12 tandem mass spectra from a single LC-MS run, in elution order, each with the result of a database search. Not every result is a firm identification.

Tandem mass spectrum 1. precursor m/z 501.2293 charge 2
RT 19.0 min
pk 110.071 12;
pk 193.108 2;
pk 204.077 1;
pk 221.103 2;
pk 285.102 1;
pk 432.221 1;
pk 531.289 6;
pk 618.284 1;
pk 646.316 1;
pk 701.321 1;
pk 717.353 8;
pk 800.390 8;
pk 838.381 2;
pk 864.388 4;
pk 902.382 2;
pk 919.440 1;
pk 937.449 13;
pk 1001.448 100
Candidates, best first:
1) HM(+15.99)ADGAREV | almost certain
Backbone bonds with an ion: 4 of 8; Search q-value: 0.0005; Neutral mass: 1000.444 Da
Ion assignments: 110.071 imm(H), 221.103 b2-CH4SO, 285.102 b2, 531.289 y5, 646.316 y6, 717.353 y7, 800.390 y8-CH4SO, 864.388 y8, 1001.448 prec

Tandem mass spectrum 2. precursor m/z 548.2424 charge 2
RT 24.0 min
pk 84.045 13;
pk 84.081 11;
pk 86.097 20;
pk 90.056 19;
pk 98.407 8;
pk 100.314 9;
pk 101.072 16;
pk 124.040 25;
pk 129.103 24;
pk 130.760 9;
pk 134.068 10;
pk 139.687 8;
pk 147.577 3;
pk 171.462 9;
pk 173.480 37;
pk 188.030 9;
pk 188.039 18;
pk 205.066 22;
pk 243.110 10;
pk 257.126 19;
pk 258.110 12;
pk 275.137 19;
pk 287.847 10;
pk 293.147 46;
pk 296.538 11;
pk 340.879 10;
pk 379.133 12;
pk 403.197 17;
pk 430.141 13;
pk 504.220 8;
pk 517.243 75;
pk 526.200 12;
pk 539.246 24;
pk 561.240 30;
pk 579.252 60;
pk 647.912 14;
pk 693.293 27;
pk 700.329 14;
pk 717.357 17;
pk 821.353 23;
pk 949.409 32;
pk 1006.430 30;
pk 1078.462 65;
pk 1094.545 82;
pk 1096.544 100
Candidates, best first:
1) GM(+15.99)SSSLNQQGA | almost certain
Backbone bonds with an ion: 7 of 10; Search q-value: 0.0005; Neutral mass: 1094.470 Da
Ion assignments: 84.045 imm(Q-NH3), 86.097 imm(L/I), 90.056 y1, 101.072 imm(Q), 205.066 b2, 243.110 internal NQ, 257.126 y3-H2O, 258.110 y3-NH3, 275.137 y3, 379.133 b4, 403.197 y4, 517.243 y5, 539.246 prec-H2O++, 561.240 b6-H2O, 579.252 b6, 693.293 b7, 700.329 y7-NH3, 717.357 y7, 821.353 b8, 949.409 b9, 1006.430 b10

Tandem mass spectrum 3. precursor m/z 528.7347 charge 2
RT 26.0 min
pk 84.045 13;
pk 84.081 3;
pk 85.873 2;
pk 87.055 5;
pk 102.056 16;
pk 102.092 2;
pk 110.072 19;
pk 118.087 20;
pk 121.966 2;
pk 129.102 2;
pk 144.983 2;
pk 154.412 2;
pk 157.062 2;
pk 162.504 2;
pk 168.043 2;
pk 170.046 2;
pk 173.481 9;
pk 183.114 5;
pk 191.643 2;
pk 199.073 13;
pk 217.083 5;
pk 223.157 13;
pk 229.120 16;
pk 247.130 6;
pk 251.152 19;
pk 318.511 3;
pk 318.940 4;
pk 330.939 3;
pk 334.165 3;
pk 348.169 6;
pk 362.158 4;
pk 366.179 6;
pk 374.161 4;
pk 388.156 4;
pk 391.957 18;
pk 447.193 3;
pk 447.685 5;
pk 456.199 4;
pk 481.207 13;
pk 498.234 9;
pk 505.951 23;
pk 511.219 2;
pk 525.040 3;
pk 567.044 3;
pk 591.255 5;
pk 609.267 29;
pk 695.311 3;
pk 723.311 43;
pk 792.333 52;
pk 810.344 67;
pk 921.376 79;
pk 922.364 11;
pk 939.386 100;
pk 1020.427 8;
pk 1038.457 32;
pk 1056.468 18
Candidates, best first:
1) HLDDQNSEV | almost certain
Backbone bonds with an ion: 7 of 8; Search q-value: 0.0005; Neutral mass: 1055.455 Da
Ion assignments: 84.045 imm(E-H2O), 87.055 imm(N), 102.056 imm(E), 110.072 imm(H), 118.087 y1, 199.073 internal SE-H2O, 217.083 internal SE, 223.157 a2, 229.120 y2-H2O, 247.130 y2, 251.152 b2, 334.165 y3, 348.169 b3-H2O, 362.158 b6++, 366.179 b3, 481.207 b4, 591.255 b5-H2O, 609.267 b5, 695.311 a6, 723.311 b6, 792.333 b7-H2O, 810.344 b7, 921.376 b8-H2O, 922.364 b8-NH3, 939.386 b8, 1056.468 prec

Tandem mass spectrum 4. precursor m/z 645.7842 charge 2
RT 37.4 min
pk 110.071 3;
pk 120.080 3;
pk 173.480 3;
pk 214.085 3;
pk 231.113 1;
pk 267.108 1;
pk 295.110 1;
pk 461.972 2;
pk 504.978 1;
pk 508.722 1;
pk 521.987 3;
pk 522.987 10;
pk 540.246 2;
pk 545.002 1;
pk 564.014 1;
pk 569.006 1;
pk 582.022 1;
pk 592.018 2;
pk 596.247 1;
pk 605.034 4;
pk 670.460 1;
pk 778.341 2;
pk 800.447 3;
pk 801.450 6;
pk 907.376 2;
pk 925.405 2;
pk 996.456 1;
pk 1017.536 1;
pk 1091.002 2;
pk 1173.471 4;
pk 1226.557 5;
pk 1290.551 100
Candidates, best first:
1) FM(+15.99)AFHQEHEV | highly likely
Backbone bonds with an ion: 5 of 9; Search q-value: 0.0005; Neutral mass: 1289.554 Da
Ion assignments: 110.071 imm(H), 120.080 imm(F), 231.113 b2-CH4SO, 295.110 b2, 778.341 b6, 907.376 b7, 925.405 y7, 996.456 y8, 1173.471 b9, 1290.551 prec

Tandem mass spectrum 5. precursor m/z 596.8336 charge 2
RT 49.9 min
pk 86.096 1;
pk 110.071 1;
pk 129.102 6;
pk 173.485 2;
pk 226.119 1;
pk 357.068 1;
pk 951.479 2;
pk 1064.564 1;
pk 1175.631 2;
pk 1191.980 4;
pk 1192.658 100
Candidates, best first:
1) KLLDIENKGY | about even
Neutral mass: 1191.653 Da
Ion assignments: 86.096 imm(L/I), 951.479 y8, 1064.564 y9, 1192.658 prec

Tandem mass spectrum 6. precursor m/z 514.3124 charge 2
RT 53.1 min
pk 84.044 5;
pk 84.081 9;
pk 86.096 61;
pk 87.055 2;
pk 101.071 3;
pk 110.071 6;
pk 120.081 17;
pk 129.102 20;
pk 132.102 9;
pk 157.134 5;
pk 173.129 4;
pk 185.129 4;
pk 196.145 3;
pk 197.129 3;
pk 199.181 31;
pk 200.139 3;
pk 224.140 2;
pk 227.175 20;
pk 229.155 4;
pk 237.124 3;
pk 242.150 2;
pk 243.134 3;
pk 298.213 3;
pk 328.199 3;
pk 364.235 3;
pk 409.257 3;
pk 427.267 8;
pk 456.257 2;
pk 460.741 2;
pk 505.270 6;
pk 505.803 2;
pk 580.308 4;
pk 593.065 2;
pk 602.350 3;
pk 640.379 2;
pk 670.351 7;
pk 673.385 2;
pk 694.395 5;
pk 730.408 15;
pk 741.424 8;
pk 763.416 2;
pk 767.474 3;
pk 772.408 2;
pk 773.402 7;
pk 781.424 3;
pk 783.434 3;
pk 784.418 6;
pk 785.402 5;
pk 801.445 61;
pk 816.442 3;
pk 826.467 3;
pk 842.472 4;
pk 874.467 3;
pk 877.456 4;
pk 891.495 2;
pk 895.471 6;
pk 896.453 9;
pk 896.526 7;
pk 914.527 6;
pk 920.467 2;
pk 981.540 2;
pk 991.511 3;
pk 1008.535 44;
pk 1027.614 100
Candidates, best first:
1) LLAGAKVNEL | almost certain
Backbone bonds with an ion: 7 of 9; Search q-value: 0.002; Neutral mass: 1026.610 Da
Ion assignments: 84.044 imm(E-H2O), 84.081 imm(K-NH3), 86.096 imm(L/I), 87.055 imm(N), 132.102 y1, 157.134 internal LA-CO, 185.129 internal LA, 199.181 a2, 200.139 internal AK, 227.175 b2, 242.150 internal LAG, 243.134 y2-H2O, 298.213 b3, 328.199 internal AGAK, 505.803 prec-NH3++, 602.350 y5, 673.385 y6, 730.408 y7, 767.474 b8, 783.434 y8-H2O, 784.418 y8-NH3, 801.445 y8, 896.526 b9, 914.527 y9, 1027.614 prec

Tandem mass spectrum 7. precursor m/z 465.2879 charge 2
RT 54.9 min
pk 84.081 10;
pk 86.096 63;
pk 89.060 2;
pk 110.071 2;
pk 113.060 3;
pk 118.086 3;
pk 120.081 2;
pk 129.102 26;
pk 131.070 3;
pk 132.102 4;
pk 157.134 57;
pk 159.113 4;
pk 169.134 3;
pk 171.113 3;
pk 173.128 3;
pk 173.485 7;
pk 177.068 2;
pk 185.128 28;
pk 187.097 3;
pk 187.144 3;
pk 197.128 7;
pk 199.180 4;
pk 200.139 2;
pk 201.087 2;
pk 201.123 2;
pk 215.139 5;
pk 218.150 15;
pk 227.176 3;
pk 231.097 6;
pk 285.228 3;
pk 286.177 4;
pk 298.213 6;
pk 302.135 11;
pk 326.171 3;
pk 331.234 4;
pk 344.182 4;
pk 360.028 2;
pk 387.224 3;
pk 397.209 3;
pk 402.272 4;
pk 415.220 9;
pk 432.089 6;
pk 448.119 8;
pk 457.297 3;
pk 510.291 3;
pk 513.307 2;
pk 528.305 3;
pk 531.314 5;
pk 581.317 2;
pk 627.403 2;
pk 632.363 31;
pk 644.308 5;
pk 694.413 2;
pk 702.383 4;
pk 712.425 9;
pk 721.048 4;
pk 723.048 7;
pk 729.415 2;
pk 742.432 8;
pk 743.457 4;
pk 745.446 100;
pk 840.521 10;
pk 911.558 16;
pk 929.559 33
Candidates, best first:
1) AILTEAIKA | almost certain
Backbone bonds with an ion: 7 of 8; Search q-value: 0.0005; Neutral mass: 928.561 Da
Ion assignments: 84.081 imm(K-NH3), 86.096 imm(L/I), 157.134 a2, 185.128 b2, 187.144 internal LT-CO, 197.128 internal LT-H2O, 199.180 internal IL-CO, 200.139 y2-H2O, 201.087 internal EA, 201.123 y2-NH3, 215.139 internal LT, 218.150 y2, 227.176 internal IL, 231.097 internal TE, 298.213 b3, 302.135 internal TEA, 326.171 internal LTE-H2O, 331.234 y3, 344.182 internal LTE, 402.272 y4, 415.220 internal LTEA, 510.291 b5-H2O, 513.307 y5-H2O, 528.305 b5, 531.314 y5, 632.363 y6, 694.413 b7-H2O, 712.425 b7, 745.446 y7, 840.521 b8

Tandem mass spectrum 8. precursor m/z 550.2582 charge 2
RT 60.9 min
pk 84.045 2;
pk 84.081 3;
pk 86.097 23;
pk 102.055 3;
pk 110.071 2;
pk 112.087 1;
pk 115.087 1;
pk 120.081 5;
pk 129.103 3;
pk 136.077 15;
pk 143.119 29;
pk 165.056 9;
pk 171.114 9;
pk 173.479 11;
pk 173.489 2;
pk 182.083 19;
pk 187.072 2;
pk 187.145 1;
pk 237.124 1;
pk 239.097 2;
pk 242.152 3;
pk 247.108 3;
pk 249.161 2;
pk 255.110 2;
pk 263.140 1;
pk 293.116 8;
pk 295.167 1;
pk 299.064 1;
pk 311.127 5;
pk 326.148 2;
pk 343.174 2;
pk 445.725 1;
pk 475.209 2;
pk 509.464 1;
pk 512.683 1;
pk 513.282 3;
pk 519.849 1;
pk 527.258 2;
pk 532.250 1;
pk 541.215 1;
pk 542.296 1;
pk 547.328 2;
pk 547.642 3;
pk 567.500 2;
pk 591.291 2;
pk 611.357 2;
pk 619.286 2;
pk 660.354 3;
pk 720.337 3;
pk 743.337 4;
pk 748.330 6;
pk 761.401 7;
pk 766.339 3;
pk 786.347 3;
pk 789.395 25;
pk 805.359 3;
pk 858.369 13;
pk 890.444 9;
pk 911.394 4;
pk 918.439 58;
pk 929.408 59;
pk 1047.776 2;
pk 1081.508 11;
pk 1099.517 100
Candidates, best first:
1) GLADRFEEY | almost certain
Backbone bonds with an ion: 7 of 8; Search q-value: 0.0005; Neutral mass: 1098.502 Da
Ion assignments: 84.045 imm(E-H2O), 86.097 imm(L/I), 102.055 imm(E), 112.087 imm(R-NH3), 120.081 imm(F), 136.077 imm(Y), 143.119 a2, 171.114 b2, 182.083 y1, 187.072 internal AD, 242.152 b3, 293.116 y2-H2O, 311.127 y2, 343.174 internal ADR, 513.282 b5, 660.354 b6, 743.337 y5, 761.401 a7, 789.395 b7, 858.369 y6, 890.444 a8, 911.394 y7-H2O, 918.439 b8, 929.408 y7, 1099.517 prec

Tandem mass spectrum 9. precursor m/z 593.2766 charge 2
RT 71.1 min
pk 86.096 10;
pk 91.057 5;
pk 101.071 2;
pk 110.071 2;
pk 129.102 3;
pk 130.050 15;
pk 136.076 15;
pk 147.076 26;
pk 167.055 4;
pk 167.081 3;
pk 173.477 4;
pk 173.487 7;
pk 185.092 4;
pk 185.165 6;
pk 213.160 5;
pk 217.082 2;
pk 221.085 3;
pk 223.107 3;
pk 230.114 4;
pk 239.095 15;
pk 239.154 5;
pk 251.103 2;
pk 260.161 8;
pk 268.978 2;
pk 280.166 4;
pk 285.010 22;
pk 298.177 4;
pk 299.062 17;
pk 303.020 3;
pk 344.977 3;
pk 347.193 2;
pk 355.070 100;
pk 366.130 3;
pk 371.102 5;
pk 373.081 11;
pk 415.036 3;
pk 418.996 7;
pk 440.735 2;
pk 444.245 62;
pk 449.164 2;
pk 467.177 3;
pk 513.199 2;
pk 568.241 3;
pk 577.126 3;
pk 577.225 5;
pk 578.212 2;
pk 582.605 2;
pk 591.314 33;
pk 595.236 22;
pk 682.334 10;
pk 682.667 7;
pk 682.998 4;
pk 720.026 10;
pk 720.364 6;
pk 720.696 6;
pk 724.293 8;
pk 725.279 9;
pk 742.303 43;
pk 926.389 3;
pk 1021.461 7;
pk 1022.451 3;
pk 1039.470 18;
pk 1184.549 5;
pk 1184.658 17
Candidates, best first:
1) YSDTQFPSLQ | almost certain
Backbone bonds with an ion: 8 of 9; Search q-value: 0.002; Neutral mass: 1184.539 Da
Ion assignments: 86.096 imm(L/I), 101.071 imm(Q), 130.050 y1-NH3, 136.076 imm(Y), 147.076 y1, 167.081 internal PS-H2O, 185.092 internal PS, 217.082 internal DT, 223.107 a2, 230.114 internal TQ, 251.103 b2, 260.161 y2, 280.166 internal PSL-H2O, 298.177 internal PSL, 347.193 y3, 366.130 b3, 444.245 y4, 449.164 b4-H2O, 467.177 b4, 577.225 b5-H2O, 578.212 b5-NH3, 591.314 y5, 595.236 b5, 724.293 b6-H2O, 725.279 b6-NH3, 742.303 b6, 926.389 b8, 1021.461 b9-H2O, 1022.451 b9-NH3, 1039.470 b9

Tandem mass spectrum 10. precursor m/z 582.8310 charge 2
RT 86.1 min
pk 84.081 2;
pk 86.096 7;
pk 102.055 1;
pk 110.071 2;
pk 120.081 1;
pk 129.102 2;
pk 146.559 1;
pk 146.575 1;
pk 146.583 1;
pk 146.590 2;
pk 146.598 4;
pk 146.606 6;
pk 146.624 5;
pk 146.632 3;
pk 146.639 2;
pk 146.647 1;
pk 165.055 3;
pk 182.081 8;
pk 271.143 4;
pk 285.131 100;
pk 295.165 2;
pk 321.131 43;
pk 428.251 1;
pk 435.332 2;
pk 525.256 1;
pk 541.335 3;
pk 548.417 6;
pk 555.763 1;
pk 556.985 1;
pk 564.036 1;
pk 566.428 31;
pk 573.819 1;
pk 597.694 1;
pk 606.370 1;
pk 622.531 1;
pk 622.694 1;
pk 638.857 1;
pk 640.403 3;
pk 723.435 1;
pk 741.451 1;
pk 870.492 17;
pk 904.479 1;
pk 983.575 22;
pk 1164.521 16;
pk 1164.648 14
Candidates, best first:
1) KLADIVTELY | almost certain
Backbone bonds with an ion: 6 of 9; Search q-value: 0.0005; Neutral mass: 1163.647 Da
Ion assignments: 84.081 imm(K-NH3), 86.096 imm(L/I), 102.055 imm(E), 182.081 y1, 295.165 y2, 428.251 b4, 525.256 y4, 541.335 b5, 573.819 prec-H2O++, 640.403 b6, 723.435 b7-H2O, 741.451 b7, 870.492 b8, 983.575 b9, 1164.648 prec

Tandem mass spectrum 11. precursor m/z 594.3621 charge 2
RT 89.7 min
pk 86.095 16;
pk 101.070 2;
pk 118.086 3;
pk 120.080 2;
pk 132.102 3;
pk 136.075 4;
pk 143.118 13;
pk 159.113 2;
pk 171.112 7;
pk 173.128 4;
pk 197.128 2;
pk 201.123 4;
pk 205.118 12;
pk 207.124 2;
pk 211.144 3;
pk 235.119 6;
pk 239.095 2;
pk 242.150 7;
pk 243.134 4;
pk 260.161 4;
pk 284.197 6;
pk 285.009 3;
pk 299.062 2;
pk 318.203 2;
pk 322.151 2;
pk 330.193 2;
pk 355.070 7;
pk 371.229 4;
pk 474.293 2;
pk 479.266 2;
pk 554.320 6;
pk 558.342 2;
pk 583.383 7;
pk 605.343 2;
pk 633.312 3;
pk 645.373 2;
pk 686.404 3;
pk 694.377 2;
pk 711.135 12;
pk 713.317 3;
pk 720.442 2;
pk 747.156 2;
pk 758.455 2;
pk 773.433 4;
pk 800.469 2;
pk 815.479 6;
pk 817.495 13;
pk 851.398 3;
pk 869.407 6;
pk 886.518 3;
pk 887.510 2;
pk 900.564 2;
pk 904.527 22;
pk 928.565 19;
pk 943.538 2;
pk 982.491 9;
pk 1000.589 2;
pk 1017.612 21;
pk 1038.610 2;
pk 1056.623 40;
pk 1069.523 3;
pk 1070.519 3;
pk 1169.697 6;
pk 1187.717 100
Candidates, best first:
1) GLLSPHPLLQL | almost certain
Backbone bonds with an ion: 8 of 10; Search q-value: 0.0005; Neutral mass: 1186.710 Da
Ion assignments: 86.095 imm(L/I), 101.070 imm(Q), 132.102 y1, 143.118 a2, 171.112 b2, 207.124 internal PH-CO, 211.144 internal PL, 235.119 internal PH, 242.150 y2-H2O, 243.134 y2-NH3, 260.161 y2, 284.197 b3, 322.151 internal SPH, 371.229 b4, 558.342 internal PHPLL, 583.383 y5, 605.343 b6, 686.404 internal PHPLLQ, 720.442 y6, 800.469 y7-NH3, 815.479 b8, 817.495 y7, 886.518 y8-H2O, 900.564 a9, 904.527 y8, 928.565 b9, 1000.589 y9-NH3, 1017.612 y9, 1038.610 b10-H2O, 1056.623 b10, 1187.717 prec
Probably mixed in: SLYEGYGVISV [z=2] - 118.086 y1, 201.123 b2, 205.118 y2, 318.203 y3, 474.293 y5, 694.377 y7, 713.317 b6, 869.407 b8, 982.491 b9, 1069.523 b10

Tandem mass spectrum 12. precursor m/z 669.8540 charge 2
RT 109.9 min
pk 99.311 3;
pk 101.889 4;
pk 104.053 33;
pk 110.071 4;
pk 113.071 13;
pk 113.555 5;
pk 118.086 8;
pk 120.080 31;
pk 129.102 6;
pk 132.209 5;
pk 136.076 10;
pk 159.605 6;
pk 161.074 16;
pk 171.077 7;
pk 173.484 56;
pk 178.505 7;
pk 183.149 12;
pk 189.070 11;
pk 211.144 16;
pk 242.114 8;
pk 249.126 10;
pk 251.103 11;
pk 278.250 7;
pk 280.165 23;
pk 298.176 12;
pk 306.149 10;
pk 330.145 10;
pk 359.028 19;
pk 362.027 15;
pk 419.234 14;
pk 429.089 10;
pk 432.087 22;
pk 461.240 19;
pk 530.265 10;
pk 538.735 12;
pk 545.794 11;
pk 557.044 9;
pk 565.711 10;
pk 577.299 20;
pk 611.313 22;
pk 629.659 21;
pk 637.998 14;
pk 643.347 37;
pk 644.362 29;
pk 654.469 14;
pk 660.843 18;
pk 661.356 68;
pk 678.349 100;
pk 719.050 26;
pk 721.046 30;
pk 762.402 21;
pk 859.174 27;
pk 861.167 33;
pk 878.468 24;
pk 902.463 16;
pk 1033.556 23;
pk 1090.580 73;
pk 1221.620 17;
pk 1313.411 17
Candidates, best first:
1) YSPISITSALGMV | almost certain
Backbone bonds with an ion: 8 of 12; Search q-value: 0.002; Neutral mass: 1337.693 Da
Ion assignments: 104.053 imm(M), 118.086 y1, 136.076 imm(Y), 161.074 internal GM-CO, 183.149 internal PI-CO, 189.070 internal GM, 211.144 internal PI, 249.126 y2, 251.103 b2, 280.165 internal SPI-H2O, 298.176 internal SPI, 306.149 y3, 330.145 b3-H2O, 419.234 y4, 461.240 b4, 530.265 b5-H2O, 577.299 y6, 643.347 b6-H2O, 660.843 prec-H2O++, 661.356 b6, 678.349 y7, 762.402 b7, 878.468 y9, 902.463 b9-H2O, 1033.556 b10, 1090.580 b11, 1221.620 b12

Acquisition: Organism: Homo sapiens. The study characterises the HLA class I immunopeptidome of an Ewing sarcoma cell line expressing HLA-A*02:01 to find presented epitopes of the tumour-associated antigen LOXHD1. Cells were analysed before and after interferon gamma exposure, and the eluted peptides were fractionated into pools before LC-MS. Conditions of this sample: run type: fraction series; strain: SK-N-MC expressing HLA-A*02:01; material: cells; health: Ewing sarcoma; treatment: untreated; extract: HLA class I peptides (bb7.2 immunoprecipitation); fraction: 9. Was there a digestion step? No, the peptides were measured without protease treatment. The spectra were recorded on Orbitrap Fusion.